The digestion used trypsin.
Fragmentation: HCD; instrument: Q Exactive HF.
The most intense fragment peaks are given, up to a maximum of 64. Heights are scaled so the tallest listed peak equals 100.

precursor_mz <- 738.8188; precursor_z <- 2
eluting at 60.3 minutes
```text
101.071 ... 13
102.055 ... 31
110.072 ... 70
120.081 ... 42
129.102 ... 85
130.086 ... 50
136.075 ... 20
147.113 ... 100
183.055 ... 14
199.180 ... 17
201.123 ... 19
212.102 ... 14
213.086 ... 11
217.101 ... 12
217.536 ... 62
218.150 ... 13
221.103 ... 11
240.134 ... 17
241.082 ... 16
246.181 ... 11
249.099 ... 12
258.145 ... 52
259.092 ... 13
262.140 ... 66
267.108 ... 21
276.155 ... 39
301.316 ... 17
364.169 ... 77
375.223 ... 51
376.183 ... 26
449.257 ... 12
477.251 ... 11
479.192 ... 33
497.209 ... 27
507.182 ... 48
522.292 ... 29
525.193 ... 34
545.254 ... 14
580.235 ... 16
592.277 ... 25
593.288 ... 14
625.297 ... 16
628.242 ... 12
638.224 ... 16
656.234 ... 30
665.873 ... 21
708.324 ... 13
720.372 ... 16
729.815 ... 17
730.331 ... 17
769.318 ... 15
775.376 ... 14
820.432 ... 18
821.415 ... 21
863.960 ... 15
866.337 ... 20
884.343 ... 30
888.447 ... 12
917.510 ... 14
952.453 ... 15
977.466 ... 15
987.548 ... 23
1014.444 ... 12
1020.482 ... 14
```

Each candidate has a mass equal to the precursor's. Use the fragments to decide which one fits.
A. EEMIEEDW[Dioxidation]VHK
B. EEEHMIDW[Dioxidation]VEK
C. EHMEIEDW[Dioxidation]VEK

B, sequence EEEHMIDW[Dioxidation]VEK.

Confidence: 90%
Fragment ions:
- a1, 102.055
- imm H, 110.072
- y1-H2O, 129.102
- y1-NH3, 130.086
- y1, 147.113
- b2-H2O, 241.082
- int. EH-H2O, 249.099
- y2-H2O, 258.145
- b2, 259.092
- int. EH, 267.108
- y2, 276.155
- y3, 375.223
- b4-H2O, 507.182
- b4, 525.193
- y8^2, 545.254
- y4, 593.288
- a5, 628.242
- b5-H2O, 638.224
- b5, 656.234
- y5, 708.324
- parent-H2O^2, 729.815
- b6, 769.318
- b7-H2O, 866.337
- b7, 884.343
- y7, 952.453